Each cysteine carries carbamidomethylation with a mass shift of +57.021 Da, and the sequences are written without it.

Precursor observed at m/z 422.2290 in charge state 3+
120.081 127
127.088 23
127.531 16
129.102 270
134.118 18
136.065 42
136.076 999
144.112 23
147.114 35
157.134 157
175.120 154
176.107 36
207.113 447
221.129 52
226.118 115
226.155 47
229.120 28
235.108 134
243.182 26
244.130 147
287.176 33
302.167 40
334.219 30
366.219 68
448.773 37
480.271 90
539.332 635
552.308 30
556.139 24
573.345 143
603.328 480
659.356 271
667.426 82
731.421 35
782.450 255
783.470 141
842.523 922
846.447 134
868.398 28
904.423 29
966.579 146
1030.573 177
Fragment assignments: 136.076 Y immonium | 175.120 y1 | 207.113 a2 | 226.155 KP internal | 229.120 LD internal | 235.108 b2 | 244.130 DK internal | 302.167 y5^2 | 334.219 y6-64^2 | 366.219 y6^2 | 480.271 y8^2 | 539.332 y5-64 | 603.328 y5 | 667.426 y6-64 | 731.421 y6 | 782.450 y7-64 | 846.447 y7 | 966.579 y9-64 | 1030.573 y9
Proposed peptide: YAALDKPM(+15.99)AIR
Probability: 99%
Formula: C56H93N15O16S | Calculated mass: 1263.6645 Da | Mass error: +0.5 ppm | From protein: Spectrin alpha chain isoform X1 (LOC113494614, A0A7E5VKL6) | Protein positions: 770-780 | Organism: Trichoplusia ni | Observed mass: 1263.665 Da | Order taken from the database: Y1-A2, P7-I10

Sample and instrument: The study's record names Spodoptera frugiperda and Trichoplusia ni. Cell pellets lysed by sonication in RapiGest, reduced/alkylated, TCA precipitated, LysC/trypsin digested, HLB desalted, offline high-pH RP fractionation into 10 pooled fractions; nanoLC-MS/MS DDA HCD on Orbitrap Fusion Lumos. Recorded for this sample: strain: High Five; material: cells; extract: tryptic peptides, high pH reversed-phase prefractionated; method: MaxQuant Andromeda peak list, HCD FTMS. Peptides were produced with trypsin as the protease. Processing: isotope clusters collapsed and converted to charge 1; other peaks left as measured.